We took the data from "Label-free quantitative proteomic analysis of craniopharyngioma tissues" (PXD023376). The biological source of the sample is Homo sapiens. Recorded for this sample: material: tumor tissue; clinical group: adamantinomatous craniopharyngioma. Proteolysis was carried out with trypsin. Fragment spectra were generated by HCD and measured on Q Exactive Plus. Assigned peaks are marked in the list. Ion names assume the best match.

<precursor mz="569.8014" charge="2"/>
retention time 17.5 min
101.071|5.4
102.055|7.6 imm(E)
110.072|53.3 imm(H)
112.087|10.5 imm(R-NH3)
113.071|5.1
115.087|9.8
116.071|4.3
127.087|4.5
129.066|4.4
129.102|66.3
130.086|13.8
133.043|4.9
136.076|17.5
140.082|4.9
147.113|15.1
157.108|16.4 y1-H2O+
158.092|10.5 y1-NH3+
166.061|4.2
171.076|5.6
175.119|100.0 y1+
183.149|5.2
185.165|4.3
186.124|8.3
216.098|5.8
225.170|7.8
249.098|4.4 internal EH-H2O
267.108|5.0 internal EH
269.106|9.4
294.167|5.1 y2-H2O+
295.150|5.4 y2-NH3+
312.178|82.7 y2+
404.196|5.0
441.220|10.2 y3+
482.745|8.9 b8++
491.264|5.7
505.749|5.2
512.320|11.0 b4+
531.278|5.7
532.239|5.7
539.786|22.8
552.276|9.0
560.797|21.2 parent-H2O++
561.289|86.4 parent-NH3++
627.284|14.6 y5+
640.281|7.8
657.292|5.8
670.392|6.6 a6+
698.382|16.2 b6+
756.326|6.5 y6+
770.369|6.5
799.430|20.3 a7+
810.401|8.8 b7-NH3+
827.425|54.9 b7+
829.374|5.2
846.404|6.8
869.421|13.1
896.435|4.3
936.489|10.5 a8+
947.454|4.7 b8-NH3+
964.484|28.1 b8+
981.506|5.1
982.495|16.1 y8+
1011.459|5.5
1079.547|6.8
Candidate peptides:
#1 RLLEGEEHR | 99%
Backbone bonds with an ion: 6 of 8; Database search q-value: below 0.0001; Precursor neutral mass: 1137.588 Da; Residues whose order the peaks leave open: G5-E6